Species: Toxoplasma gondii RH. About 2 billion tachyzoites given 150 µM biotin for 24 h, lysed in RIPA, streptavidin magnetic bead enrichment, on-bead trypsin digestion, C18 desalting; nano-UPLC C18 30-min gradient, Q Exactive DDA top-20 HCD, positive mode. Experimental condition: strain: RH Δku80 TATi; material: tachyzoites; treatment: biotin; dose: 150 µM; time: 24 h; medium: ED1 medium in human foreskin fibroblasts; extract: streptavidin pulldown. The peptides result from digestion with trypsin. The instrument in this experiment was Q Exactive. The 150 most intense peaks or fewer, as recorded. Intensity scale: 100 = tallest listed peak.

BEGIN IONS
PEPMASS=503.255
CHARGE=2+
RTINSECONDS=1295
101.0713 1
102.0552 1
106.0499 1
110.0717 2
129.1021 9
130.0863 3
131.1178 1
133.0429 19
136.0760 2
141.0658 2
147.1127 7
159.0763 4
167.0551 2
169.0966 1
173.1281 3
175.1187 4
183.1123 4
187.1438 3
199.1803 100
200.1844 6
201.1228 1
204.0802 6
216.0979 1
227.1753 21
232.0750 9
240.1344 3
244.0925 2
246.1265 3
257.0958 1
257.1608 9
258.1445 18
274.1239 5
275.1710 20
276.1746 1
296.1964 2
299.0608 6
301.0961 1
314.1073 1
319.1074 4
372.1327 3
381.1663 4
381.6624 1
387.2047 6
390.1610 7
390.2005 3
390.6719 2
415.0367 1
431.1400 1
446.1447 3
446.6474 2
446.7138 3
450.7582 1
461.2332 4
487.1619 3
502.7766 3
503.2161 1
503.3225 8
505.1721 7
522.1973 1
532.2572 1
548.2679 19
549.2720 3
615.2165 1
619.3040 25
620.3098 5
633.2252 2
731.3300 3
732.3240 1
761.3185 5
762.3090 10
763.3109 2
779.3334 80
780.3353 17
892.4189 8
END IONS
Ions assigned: [(199.1803, "a(2)"), (779.3334, "y(7)"), (619.3040, "y(6)"), (227.1753, "b(2)"), (275.1710, "y(2)"), (133.0429, "imm(C(cam))"), (548.2679, "y(5)"), (258.1445, "y(2)-NH3"), (780.3353, "y(7) isotope"), (762.3090, "y(7)-NH3"), (232.0750, "C[Carbamidomethyl]A internal"), (129.1021, "y(1)-H2O"), (257.1608, "y(2)-H2O"), (892.4189, "y(8)"), (147.1127, "y(1)"), (204.0802, "C[Carbamidomethyl]A-CO internal"), (200.1844, "a(2) isotope"), (387.2047, "b(3)"), (274.1239, "IC[Carbamidomethyl] internal"), (761.3185, "y(7)-H2O"), (620.3098, "y(6) isotope"), (381.1663, "y(7)-H2O++"), (319.1074, "C[Carbamidomethyl]AS internal"), (461.2332, "y(4)"), (159.0763, "AS internal"), (446.7138, "y(8)++"), (130.0863, "y(1)-NH3"), (246.1265, "IC[Carbamidomethyl]-CO internal"), (390.2005, "y(3)"), (549.2720, "y(5) isotope"), (763.3109, "y(7)-NH3 isotope"), (141.0658, "AS-H2O internal"), (244.0925, "DQ internal"), (381.6624, "y(7)-NH3++"), (216.0979, "DQ-CO internal"), (101.0713, "imm(Q)"), (276.1746, "y(2) isotope"), (301.0961, "C[Carbamidomethyl]AS-H2O internal")]
Potential peptides:
- LIC[Carbamidomethyl]ASADQK [almost certain, 99%]
Modifications: carbamidomethylation on C3; Molecular formula: C41H72N12O15S; Monoisotopic mass: 1004.4961 Da; Matched intensity: 83%; Protein's organism: Toxoplasma gondii